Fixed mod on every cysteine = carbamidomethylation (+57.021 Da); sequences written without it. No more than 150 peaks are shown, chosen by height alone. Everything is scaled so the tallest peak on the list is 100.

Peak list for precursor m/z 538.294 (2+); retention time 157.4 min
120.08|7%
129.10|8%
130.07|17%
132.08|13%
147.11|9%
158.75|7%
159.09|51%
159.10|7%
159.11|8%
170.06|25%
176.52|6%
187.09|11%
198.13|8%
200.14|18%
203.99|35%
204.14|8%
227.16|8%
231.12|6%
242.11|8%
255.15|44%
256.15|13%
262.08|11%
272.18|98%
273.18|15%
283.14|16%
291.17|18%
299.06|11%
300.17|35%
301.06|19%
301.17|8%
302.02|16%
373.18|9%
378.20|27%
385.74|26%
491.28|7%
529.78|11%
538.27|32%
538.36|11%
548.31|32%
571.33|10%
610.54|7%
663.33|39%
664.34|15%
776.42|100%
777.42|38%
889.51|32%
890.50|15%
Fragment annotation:
y1+: 147.11
y2+: 204.14
y3+: 291.17
y4+: 378.20
y5+: 491.28
y6+: 548.31
y7+: 663.33
y8+: 776.42
y9+: 889.51
b2+: 300.17
y1-H2O+: 129.10
a2+: 272.18
parent-NH3++: 529.78
imm W: 159.09
a2+ iso1: 273.18
b2+ iso1: 301.17
y8+ iso1: 777.42
Peptide call: WLLDGISSGK, 99%
PTMs: none
Theoretical neutral mass: 1074.5710 Da
Intensity explained: 55%
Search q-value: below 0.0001
Protein's organism: Homo sapiens
Neutral mass: 1074.573 Da

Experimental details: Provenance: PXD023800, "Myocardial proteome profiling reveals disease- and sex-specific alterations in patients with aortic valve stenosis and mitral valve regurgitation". The sample material stems from Homo sapiens. Conditions of this sample: run type: pooled QC; method: Q Exactive HF-X, label-free data-dependent acquisition, unfractionated. Digestion: trypsin. How were the ions fragmented? By HCD.